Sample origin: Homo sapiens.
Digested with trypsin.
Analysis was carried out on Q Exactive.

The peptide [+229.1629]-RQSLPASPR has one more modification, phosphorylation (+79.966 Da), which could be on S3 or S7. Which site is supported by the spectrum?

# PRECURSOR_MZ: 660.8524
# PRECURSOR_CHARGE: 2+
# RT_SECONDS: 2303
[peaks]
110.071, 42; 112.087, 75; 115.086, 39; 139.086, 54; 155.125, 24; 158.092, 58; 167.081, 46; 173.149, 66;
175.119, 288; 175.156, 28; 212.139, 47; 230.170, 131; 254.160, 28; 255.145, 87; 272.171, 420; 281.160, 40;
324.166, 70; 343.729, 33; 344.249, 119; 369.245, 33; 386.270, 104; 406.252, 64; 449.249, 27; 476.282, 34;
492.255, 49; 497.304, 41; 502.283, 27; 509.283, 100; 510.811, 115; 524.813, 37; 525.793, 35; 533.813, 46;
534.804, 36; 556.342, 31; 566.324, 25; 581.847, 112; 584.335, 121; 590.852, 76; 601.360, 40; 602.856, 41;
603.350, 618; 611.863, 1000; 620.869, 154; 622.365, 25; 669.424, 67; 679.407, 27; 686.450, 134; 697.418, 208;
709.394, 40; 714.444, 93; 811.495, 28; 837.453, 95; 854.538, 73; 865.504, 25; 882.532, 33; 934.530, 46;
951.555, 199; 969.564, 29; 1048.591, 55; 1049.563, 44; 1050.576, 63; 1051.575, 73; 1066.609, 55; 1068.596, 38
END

Assigned site S7: [+229.1629]-RQSLPAS[+79.9663]PR. Placement on S7 fits b5^2+ at 406.252, b3 at 601.360 and b4 at 714.444; placement on S3 does not.

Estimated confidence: almost certain, 99%
Fragment ions: y1 +R (175.119), y2 +P (272.171), b1 +[+229.1629]-R (386.270), b3 +QS (601.360), b4 +L (714.444), b5 +P (811.495), b5^2+ (406.252), b6 +A (882.532), y1-17 (158.092), y2-18 (254.160), y2-17 (255.145), y5-98 (509.283), y6-98 (622.365), y7-98 (709.394), y8-98 (837.453), b2-17 (497.304), b3-17 (584.335), b4-17 (697.418), b6-17 (865.504), b7-98 (951.555), b7-98^2+ (476.282), b8-98^2+ (524.813), a4 (686.450), a6 (854.538), precursor-98^2+ (611.863), immonium R-17 (112.087), cleaved tag (230.170)